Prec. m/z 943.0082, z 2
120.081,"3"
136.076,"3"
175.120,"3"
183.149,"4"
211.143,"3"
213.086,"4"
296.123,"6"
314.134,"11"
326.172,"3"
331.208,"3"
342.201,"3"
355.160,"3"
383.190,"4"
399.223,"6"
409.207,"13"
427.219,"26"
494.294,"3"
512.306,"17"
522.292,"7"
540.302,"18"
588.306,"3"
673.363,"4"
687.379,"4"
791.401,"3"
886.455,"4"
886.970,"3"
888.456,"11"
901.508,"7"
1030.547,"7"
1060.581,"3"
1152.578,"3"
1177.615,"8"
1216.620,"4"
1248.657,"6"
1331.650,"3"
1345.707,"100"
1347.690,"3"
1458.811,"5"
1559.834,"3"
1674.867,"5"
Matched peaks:
y1 +R	175.120
y3 +GV	331.208
y5 +QE	588.306
y6 +V	687.379
y8 +TL	901.508
y9 +E	1030.547
y10 +F	1177.615
y11 +A	1248.657
y12 +P	1345.707
y12++	673.363
y13 +L	1458.811
y14 +T	1559.834
y15 +D	1674.867
y16++ +P	886.455
b2 +IP	211.143
b3 +D	326.172
b4 +T	427.219
b5 +L	540.302
b4-H2O	409.207
b5-H2O	522.292
a2	183.149
a4	399.223
a5	512.306
internal PD	213.086
internal PDT-H2O	296.123
internal PDT	314.134
F immonium	120.081
Suggested sequence: IPDTLPAFETLVQEGVR
Est. probability: 0.99
Chemical formula: C85H137N21O27 | Precursor error: +1.4 ppm | Backbone bonds with an ion: 13 of 16 | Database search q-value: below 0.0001 | Measured neutral mass: 1884.002 Da

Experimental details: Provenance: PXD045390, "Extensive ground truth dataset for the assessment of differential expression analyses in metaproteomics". FASP (pure cultures, matrix 1) or S-Trap (matrices 2, 3) lysis and tryptic digestion, C18 desalting; peptides mixed at defined ratios; 1 µg on 75 cm C18 nanoLC, 140 min gradient, Orbitrap Exploris 480 DDA top15. Digested with trypsin. The mass spectrometer used was Orbitrap Exploris 480, with HCD as the fragmentation method.